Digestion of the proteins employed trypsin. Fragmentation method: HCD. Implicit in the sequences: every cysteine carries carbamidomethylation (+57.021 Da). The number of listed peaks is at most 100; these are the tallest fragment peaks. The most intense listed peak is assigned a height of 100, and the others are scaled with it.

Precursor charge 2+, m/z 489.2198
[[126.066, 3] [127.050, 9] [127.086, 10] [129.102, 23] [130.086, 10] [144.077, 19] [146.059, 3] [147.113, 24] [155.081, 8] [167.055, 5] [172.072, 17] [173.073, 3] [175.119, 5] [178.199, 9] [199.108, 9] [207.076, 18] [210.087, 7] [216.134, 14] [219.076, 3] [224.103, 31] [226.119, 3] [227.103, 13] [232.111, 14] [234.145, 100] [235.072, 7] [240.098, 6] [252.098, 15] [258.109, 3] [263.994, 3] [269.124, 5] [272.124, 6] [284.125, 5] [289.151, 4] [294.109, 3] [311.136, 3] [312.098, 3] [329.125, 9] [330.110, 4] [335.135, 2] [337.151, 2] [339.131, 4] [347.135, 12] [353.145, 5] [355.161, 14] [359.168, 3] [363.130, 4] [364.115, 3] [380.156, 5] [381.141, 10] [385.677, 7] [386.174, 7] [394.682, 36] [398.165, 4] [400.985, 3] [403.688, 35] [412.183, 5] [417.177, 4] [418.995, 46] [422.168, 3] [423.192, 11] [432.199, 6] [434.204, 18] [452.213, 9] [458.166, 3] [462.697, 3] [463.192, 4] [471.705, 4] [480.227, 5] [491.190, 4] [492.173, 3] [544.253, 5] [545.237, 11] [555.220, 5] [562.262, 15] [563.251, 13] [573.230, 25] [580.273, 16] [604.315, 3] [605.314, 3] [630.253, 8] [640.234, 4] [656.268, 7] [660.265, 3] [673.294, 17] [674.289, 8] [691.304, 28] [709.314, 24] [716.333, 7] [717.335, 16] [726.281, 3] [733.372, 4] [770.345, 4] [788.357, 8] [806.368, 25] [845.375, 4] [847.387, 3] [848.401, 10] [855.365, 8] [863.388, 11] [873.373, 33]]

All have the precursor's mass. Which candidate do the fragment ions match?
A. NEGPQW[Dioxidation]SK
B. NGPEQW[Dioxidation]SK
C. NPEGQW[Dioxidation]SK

The answer is B. b and y ion matches: 7 for A, 13 for B and 7 for C.

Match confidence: 90%
Explained peaks: GP-CO internal = 127.086, y(1)-H2O = 129.102, y(1)-NH3 = 130.086, a(2) = 144.077, y(1) = 147.113, GP internal = 155.081, b(2) = 172.072, b(2) 13C = 173.073, PE-CO internal = 199.108, y(2)-H2O = 216.134, PE internal = 227.103, y(2) = 234.145, EQ-H2O internal = 240.098, b(3)-NH3 = 252.098, EQ internal = 258.109, b(3) = 269.124, GPE internal = 284.125, QW[Dioxidation] internal = 347.135, y(5)(2+) = 355.161, b(4)-H2O = 380.156, b(4)-NH3 = 381.141, y(6)-H2O(2+) = 394.682, b(4) = 398.165, y(6)(2+) = 403.688, GPEQ internal = 412.183, y(7)-H2O(2+) = 423.192, y(7)(2+) = 432.199, y(3)-H2O = 434.204, y(3) = 452.213, y(4)-H2O = 562.262, y(4)-NH3 = 563.251, PEQW[Dioxidation] internal = 573.230, y(4) = 580.273, PEQW[Dioxidation]S internal = 660.265, y(5)-H2O = 691.304, y(5) = 709.314, b(6)-H2O = 726.281, y(6)-H2O = 788.357, y(6) = 806.368, y(7)-H2O = 845.375, y(7) = 863.388